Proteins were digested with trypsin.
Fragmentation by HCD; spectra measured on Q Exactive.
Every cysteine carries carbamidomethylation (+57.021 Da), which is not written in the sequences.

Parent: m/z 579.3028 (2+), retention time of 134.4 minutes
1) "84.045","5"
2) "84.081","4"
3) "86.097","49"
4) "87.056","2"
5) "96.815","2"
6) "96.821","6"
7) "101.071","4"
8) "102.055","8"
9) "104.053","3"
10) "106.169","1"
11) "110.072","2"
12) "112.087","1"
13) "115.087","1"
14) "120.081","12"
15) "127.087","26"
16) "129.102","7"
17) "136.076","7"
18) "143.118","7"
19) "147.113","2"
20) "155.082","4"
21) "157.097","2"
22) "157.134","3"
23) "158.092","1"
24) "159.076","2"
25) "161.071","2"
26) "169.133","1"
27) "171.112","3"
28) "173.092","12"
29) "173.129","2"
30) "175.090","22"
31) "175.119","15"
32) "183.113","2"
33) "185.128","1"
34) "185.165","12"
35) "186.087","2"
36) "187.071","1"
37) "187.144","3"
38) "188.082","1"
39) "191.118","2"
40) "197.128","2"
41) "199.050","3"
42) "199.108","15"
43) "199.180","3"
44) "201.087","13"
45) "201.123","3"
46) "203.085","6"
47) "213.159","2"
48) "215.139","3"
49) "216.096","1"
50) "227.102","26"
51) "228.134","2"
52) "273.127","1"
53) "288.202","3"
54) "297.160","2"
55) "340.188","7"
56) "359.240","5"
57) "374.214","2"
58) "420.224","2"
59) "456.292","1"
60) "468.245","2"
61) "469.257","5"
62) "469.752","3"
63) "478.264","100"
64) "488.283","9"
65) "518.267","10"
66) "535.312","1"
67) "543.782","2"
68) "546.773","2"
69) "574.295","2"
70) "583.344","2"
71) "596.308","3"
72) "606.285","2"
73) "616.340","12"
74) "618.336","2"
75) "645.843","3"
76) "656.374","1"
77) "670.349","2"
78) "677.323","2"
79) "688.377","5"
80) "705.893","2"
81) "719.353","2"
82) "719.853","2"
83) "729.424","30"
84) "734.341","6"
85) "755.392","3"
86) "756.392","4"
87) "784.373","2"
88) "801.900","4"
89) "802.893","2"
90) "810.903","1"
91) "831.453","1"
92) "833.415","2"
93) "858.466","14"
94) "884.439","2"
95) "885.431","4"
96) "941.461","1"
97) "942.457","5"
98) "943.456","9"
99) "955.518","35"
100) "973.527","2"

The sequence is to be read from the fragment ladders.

Taking the precursor at m/z 579.3028 with its charge of 2+, we get a neutral mass of 1156.591 Da.

y fragments, read from the C-terminus, starting with one water and one proton (19.018):
y1 175.119: +156.101 = R
y2 288.202: +113.083 = L/I
y3 359.240: +71.038 = A
y4 488.283: +129.043 = E
y5 616.340: +128.057 = Q
y6 729.424: +113.084 = L/I
y7 858.466: +129.042 = E
y8 955.518: +97.052 = P
From: last y ion; to: whole peptide (MH+); difference: 202.08 = maybe A + M, or T + T; order not shown

Sequence with mass gaps: (202.08 Da)PELQEALR. Each L may be isoleucine.

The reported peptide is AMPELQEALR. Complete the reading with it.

202.08: AM, 202.078 by calculation
The whole peptide comes to 1156.591 Da, against 1156.591 measured.

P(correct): 99%
Labelled peaks: 84.05 is imm(E-H2O), 86.10 is imm(L/I), 101.07 is imm(Q), 102.06 is imm(E), 104.05 is imm(M), 112.09 is imm(R-NH3), 157.13 is int AL-CO, 158.09 is y1-NH3, 173.09 is int EA-CO, 175.09 is a2, 175.12 is y1, 185.13 is int AL, 199.11 is int PE-CO, 201.09 is int EA, 203.09 is b2, 227.10 is int PE, 288.20 is y2, 340.19 is int PEL, 359.24 is y3, 468.25 is int PELQ, 469.26 is y8-H2O++, 469.75 is y8-NH3++, 478.26 is y8++, 488.28 is y4, 543.78 is y9++, 616.34 is y5, 729.42 is y6, 858.47 is y7, 955.52 is y8